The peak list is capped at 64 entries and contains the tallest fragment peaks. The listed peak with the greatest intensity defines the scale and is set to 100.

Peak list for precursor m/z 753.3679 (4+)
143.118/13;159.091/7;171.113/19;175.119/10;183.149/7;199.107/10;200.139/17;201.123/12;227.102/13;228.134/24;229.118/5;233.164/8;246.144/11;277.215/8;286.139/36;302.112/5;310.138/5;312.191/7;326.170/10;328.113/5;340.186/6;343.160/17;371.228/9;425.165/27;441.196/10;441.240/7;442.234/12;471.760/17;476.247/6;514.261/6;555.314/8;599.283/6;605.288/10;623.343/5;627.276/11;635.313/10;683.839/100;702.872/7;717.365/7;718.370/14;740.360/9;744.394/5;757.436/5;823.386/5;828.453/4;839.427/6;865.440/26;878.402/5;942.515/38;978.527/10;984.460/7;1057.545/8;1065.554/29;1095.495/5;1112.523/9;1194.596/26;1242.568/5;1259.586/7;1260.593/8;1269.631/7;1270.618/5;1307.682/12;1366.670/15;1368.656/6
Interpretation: GLDIPEVDWIVQ(deam)YDPPDDPKEYIHR
Confidence: tentative, 50%
Runners-up: GLDIPEVDWIVQYDPPDDPKEYIHR at M+1 (speculative, 20%)
Precursor neutral mass: 3009.442 Da
Fragment matches (best match):
143.118  a2
159.091  Imm-W
171.113  b2
175.119  y1
286.139  b3
310.138  int. DPP
326.170  int. DIP
328.113  int. PDD
340.186  int. IPE
425.165  int. DPPD
441.196  int. PEVD
471.760  y7²⁺
514.261  int. VDWI
627.276  int. PEVDW
635.313  y10²⁺
683.839  y11²⁺
717.365  y5
740.360  int. PEVDWI
878.402  y14-H2O²⁺
942.515  y7
1057.545  y8
1269.631  y10

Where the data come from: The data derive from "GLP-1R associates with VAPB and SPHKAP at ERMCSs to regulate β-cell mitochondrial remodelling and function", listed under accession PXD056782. This sample is of Rattus norvegicus origin. Protein digestion was performed with trypsin. Precursors were fragmented using HCD; instrument: Q Exactive.